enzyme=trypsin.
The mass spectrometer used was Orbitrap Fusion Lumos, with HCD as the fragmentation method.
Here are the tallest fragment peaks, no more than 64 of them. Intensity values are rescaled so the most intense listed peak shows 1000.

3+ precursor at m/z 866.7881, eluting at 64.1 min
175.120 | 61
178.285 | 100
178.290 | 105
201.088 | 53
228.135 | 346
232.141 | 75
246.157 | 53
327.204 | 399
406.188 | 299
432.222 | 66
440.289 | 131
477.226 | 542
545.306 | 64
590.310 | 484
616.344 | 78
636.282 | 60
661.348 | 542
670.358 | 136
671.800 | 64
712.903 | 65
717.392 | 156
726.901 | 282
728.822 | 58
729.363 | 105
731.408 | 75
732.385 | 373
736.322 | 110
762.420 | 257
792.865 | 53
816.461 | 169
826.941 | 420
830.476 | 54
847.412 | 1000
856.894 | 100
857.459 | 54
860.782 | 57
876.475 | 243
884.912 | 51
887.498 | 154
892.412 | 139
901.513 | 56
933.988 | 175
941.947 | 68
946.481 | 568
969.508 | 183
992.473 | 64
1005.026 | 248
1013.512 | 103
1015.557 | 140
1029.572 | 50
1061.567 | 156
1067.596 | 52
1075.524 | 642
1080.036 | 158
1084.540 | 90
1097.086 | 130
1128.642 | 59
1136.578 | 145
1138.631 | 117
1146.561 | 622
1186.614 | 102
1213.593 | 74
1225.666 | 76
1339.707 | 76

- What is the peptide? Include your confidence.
  * INVIC(cam)EKPLASNLAEVDAAIAC(cam)AR | 0.99

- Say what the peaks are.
  175.120 y1; 246.157 y2; 406.188 y3; 477.226 y4; 590.310 y5; 661.348 y6; 732.385 y7; 847.412 y8; 946.481 y9; 1075.524 y10; 1146.561 y11; 1080.036 y20(2+); 1136.578 y21(2+); 228.135 b2; 327.204 b3; 440.289 b4; 729.363 b6; 857.459 b7; 1067.596 b9; 1138.631 b10; 1225.666 b11; 1339.707 b12; 670.358 b12(2+); 726.901 b13(2+); 762.420 b14(2+); 826.941 b15(2+); 876.475 b16(2+); 933.988 b17(2+); 969.508 b18(2+); 1005.026 b19(2+); 1061.567 b20(2+); 1097.086 b21(2+); 860.782 p-H2O(3+); 201.088 internal-AE

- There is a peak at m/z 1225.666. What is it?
  m/z 1225.666 is labelled b11, which refers to the first 11 residues (INVICEKPLAS), charge 1+.

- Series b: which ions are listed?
  b2, b3, b4, b6, b7, b9, b10, b11, b12, b13, b14, b15, b16, b17, b18, b19, b20 and b21.

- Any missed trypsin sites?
  None present.